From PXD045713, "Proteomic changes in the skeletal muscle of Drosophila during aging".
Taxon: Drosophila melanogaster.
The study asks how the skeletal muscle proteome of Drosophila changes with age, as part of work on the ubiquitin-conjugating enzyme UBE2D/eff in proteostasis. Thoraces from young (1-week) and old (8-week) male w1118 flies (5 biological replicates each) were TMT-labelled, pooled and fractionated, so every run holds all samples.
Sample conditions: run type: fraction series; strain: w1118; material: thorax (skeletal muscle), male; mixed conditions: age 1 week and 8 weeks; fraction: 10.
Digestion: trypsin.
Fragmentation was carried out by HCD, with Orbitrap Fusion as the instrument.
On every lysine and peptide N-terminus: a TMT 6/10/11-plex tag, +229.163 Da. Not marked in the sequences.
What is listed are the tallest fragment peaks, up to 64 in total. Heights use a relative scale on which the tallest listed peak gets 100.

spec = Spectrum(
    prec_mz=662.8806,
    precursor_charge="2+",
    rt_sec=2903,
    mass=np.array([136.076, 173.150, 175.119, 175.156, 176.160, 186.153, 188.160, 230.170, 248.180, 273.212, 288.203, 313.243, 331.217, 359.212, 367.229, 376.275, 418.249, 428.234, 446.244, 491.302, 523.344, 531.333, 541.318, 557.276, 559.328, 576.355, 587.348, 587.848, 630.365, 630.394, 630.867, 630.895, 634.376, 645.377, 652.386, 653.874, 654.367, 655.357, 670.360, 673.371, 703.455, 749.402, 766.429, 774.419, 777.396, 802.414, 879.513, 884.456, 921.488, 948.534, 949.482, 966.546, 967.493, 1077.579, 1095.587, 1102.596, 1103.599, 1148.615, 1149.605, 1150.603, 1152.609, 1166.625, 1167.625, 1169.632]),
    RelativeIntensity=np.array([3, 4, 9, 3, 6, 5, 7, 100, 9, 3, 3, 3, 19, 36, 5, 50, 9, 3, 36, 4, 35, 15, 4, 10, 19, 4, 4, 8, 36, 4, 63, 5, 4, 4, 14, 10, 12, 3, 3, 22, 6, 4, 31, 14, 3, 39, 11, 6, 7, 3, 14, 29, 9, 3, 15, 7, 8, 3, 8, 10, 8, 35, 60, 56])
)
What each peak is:
  376.275 y1
  523.344 y2
  652.386 y3
  766.429 y4
  879.513 y5
  966.546 y6
  359.212 b1
  446.244 b2
  559.328 b3
  673.371 b4
  802.414 b5
  949.482 b6
  634.376 y3-H2O
  749.402 y4-NH3
  948.534 y6-H2O
  428.234 b2-H2O
  541.318 b3-H2O
  655.357 b4-H2O
  331.217 a1
  418.249 a2
  531.333 a3
  645.377 a4
  774.419 a5
  921.488 a6
  653.874 precursor-H2O(2+)
  654.367 precursor-NH3(2+)
  230.170 intact tag
Sequences that fit:
1. ESINEFK, 0.99
PTMs: only the fixed ones | Bond coverage: 6 of 6 | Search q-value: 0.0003 | From protein: Nucleoprotein TPR (Mgtor, A1Z8P9) | Residues: 862-868 | Neutral mass: 1323.747 Da